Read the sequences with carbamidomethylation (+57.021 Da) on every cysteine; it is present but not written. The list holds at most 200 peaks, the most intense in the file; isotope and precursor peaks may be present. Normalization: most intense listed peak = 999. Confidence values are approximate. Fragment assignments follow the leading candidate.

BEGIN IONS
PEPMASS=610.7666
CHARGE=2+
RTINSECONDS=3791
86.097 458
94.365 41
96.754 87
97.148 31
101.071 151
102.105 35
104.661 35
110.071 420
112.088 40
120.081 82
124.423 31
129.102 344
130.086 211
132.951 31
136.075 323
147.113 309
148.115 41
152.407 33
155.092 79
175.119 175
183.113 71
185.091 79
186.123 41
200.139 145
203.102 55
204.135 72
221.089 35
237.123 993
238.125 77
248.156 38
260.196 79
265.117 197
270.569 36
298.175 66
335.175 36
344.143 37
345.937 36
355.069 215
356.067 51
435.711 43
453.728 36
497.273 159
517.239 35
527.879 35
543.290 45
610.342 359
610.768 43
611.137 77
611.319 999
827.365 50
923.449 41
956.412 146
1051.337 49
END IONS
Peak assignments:
147.113 → y1
204.135 → y2
335.175 → y3
827.365 → y7
956.412 → y8
265.117 → b2
129.102 → y1-H2O
130.086 → y1-NH3
186.123 → y2-H2O
237.123 → a2
610.768 → prec²⁺
136.075 → imm(Y)
148.115 → y1 M+1
238.125 → a2 M+1
Best match: TYENYNTMGK
Certainty: high
PTMs: none
Chemical formula: C52H77N13O19S
Share of listed intensity explained: 39%
Bonds covered: 5 of 9
Source protein: NADPH--cytochrome P450 reductase (TRIADDRAFT_63169, B3RJK4)
Precursor neutral mass: 1219.519 Da

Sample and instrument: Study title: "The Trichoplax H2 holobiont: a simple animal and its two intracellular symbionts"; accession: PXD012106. The sample originates from Trichoplax sp. H2. Proteins were digested with trypsin. Note that the data were acquired on Q Exactive with HCD fragmentation.